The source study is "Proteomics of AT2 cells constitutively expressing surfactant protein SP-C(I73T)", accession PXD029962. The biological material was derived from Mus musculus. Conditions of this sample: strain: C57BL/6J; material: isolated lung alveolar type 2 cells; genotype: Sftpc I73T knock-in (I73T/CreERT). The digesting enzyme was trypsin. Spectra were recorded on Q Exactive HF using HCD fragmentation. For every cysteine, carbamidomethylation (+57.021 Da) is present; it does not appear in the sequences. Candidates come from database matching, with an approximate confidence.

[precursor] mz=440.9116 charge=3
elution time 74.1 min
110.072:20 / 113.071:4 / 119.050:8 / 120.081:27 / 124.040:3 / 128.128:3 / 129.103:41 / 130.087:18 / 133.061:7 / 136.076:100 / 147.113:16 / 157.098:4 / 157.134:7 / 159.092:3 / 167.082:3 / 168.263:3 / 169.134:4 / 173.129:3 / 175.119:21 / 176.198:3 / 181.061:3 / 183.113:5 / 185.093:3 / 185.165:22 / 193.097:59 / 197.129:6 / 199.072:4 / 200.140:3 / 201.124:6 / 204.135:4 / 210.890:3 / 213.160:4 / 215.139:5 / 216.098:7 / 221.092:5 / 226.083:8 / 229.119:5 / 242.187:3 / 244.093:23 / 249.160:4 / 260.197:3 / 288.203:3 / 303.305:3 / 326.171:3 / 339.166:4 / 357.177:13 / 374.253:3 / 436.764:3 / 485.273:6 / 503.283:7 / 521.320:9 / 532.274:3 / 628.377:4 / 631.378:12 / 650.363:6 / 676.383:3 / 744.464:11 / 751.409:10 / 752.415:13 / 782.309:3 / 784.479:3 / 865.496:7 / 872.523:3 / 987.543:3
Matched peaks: {"129.10": "y1-H2O", "130.09": "y1-NH3", "136.08": "imm(Y)", "147.11": "y1", "193.10": "a2", "221.09": "b2", "242.19": "y2-H2O", "260.20": "y2", "357.18": "int IDQ", "436.76": "y7++", "485.27": "y4-H2O", "503.28": "y4", "631.38": "y5", "744.46": "y6", "872.52": "y7", "987.54": "y8"}
Assignment: GYIDQIKENLK
Estimated confidence: 0.99
PTMs: none
Molecular formula: C59H97N15O19
Mass error: +3.4 ppm
Explained intensity: 49%
Bond coverage: 8 of 10
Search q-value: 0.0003
From protein: Epithelial cell transforming sequence 2 oncogene-like (Ect2l, A0A140LIP2)
Taxon: Mus musculus